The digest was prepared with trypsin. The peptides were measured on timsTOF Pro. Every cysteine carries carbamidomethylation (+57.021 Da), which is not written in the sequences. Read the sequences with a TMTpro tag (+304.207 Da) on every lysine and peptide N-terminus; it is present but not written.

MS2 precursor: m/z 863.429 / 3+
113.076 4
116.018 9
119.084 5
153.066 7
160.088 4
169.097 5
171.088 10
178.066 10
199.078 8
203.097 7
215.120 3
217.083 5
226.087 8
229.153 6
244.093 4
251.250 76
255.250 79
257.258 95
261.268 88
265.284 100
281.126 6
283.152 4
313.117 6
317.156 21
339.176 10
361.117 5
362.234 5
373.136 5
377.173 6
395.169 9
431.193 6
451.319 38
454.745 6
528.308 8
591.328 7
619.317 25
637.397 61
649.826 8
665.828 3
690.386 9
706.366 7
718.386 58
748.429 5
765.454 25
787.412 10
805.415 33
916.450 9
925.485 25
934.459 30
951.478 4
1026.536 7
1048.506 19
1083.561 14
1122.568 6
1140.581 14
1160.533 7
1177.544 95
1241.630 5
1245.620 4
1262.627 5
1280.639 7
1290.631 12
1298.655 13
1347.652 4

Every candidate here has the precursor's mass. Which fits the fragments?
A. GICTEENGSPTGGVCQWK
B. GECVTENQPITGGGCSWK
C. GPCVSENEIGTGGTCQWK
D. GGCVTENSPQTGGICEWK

C = GPCVSENEIGTGGTCQWK.

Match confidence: very strong
Marked peaks: 451.32 (y1) | 637.40 (y2) | 765.45 (y3) | 925.49 (y4) | 1026.54 (y5) | 1083.56 (y6) | 1140.58 (y7) | 1241.63 (y8) | 1298.66 (y9) | 649.83 (y9^2) | 706.37 (y10^2) | 362.23 (b1) | 619.32 (b3) | 718.39 (b4) | 805.42 (b5) | 934.46 (b6) | 1048.51 (b7) | 1177.54 (b8) | 1290.63 (b9) | 1347.65 (b10) | 748.43 (y3-NH3) | 1122.57 (y7-H2O) | 1280.64 (y9-H2O) | 787.41 (b5-H2O) | 916.45 (b6-H2O) | 1160.53 (b8-NH3) | 591.33 (a3) | 690.39 (a4) | 1262.63 (a9) | 217.08 (SE internal) | 244.09 (EN internal) | 373.14 (ENE internal)